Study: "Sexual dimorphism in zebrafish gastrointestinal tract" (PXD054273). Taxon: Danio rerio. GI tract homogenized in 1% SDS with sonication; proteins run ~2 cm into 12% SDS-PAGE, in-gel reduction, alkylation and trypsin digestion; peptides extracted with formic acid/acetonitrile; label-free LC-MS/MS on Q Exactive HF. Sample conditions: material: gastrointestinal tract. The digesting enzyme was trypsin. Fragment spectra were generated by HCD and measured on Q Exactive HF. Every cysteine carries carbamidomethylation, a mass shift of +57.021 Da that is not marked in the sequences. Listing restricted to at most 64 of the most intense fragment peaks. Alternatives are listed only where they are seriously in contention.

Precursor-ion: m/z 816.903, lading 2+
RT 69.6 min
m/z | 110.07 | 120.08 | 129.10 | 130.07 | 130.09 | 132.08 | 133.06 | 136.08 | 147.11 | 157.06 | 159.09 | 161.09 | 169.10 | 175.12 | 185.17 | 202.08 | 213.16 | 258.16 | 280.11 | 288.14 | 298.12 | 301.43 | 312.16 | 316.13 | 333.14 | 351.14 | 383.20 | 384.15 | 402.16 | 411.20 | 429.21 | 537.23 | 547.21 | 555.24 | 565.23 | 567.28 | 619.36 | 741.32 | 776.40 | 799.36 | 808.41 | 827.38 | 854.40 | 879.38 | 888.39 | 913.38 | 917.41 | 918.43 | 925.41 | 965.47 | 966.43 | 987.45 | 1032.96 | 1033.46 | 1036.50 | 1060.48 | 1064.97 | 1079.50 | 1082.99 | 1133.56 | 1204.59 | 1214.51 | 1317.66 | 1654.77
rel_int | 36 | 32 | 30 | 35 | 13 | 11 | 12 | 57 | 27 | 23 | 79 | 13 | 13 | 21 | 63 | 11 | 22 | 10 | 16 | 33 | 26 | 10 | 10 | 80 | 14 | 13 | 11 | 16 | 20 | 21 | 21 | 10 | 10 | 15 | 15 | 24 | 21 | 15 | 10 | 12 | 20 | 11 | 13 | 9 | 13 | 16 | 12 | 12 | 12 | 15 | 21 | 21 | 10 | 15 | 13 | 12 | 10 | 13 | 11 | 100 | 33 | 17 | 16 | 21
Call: EWIAPAFCQHFVK - almost certain, 99%
PTMs: only the fixed ones | Molecular formula: C78H109N19O18S | Monoisotopic mass: 1631.7919 Da | Explained intensity: 46% | Cleavages seen: 6 of 12 | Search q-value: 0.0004 | Order not fixed by the main ion series: E1-W2, F7-V12
Annotated peaks: [(147.11, "y1"), (965.47, "y7"), (1036.50, "y8"), (1133.56, "y9"), (567.28, "y9(2+)"), (1204.59, "y10"), (1317.66, "y11"), (316.13, "b2"), (429.21, "b3"), (129.10, "y1-H2O"), (130.09, "y1-NH3"), (298.12, "b2-H2O"), (411.20, "b3-H2O"), (288.14, "a2"), (169.10, "int AP"), (741.32, "int PAFCQH"), (110.07, "H immonium"), (120.08, "F immonium"), (159.09, "W immonium")]